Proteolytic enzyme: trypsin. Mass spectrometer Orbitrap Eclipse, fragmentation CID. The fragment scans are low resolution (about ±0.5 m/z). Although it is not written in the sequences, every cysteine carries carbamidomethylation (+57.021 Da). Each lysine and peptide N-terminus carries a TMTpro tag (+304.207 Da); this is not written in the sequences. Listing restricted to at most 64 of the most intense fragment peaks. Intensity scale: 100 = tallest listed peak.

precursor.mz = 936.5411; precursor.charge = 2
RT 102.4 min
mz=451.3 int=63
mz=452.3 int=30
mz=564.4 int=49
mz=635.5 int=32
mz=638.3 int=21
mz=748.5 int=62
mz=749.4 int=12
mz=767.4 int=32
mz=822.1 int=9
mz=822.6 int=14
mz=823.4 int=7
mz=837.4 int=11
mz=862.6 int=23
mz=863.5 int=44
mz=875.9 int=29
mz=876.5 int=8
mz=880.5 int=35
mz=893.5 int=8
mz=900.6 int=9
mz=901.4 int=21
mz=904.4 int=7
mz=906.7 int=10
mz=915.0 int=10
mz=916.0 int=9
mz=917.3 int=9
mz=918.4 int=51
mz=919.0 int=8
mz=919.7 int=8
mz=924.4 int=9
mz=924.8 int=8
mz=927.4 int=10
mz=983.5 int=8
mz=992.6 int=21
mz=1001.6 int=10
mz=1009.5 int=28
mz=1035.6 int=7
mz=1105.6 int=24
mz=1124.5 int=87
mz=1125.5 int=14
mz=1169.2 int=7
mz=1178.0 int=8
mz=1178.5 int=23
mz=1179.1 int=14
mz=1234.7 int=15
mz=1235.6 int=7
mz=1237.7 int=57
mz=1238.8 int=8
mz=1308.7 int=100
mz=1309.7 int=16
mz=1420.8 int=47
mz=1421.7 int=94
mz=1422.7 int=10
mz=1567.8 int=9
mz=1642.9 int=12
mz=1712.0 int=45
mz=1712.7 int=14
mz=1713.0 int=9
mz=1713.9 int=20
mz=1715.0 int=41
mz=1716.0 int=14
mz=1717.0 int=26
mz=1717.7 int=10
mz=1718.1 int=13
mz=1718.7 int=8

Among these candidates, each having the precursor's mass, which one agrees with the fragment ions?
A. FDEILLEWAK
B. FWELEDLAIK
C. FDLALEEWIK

B: FWELEDLAIK.

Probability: 99%
Interpreted peaks: {"b8": 1308.7, "b9": 1421.7, "b6": 1124.5, "y1": 451.3, "y4": 748.5, "b7": 1237.7, "y2": 564.4, "y9": 1420.8, "y5": 863.5, "b4": 880.5, "b3": 767.4, "y3": 635.5, "b1": 452.3, "b5": 1009.5, "y7": 1105.6, "y6": 992.6, "b2": 638.3, "b8 13C": 1309.7, "y8": 1234.7, "b6 13C": 1125.5, "b9 13C": 1422.7, "prec-H2O++": 927.4, "b7 13C": 1238.8, "y8 13C": 1235.6}